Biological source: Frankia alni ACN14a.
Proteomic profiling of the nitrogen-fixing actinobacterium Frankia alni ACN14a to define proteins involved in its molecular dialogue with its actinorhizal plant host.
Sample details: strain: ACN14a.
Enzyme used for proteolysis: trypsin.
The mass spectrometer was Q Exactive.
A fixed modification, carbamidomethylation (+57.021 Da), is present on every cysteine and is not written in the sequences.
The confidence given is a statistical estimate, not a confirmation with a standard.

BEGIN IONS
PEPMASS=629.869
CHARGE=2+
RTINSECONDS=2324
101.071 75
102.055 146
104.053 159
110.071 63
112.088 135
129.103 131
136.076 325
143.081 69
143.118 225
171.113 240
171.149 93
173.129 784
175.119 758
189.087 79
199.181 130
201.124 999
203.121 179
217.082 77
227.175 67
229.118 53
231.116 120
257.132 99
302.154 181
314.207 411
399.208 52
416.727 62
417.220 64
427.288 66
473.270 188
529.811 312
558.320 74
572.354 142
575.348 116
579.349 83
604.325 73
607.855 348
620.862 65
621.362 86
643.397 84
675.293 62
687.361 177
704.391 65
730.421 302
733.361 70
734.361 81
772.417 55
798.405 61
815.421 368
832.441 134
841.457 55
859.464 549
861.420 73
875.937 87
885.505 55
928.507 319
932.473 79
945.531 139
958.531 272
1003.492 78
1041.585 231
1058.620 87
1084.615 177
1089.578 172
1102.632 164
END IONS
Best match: TVIIQEMIRR [confident, 99%]
Modifications: none | Monoisotopic mass: 1257.7227 Da | Share of listed intensity explained: 57% | Bonds covered: 9 of 9 | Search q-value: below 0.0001 | Organism: Frankia alni | Observed mass: 1257.723 Da | Order not shown by the fragments: none
Peak labels: imm(Q) 101.071; imm(E) 102.055; imm(M) 104.053; imm(R-NH3) 112.088; a2 173.129; y1 175.119; internal-II-CO 199.181; b2 201.124; internal-II 227.175; b3 314.207; y6++ 416.727; b4 427.288; y7++ 473.270; y8++ 529.811; y4-NH3 558.320; y4 575.348; y9++ 579.349; prec-H2O++ 620.862; prec-NH3++ 621.362; y5-NH3 687.361; y5 704.391; b7-NH3 798.405; b7 815.421; y6 832.441; b8 928.507; y7 945.531; y8-NH3 1041.585; y8 1058.620; b9 1084.615
Likely also present: AVMVESAGQVLR, charge 2, m/z 630.34; its peaks: b2 171.113; b3 302.154; y5 572.354; y7 730.421; y8 859.464; y9 958.531; y10 1089.578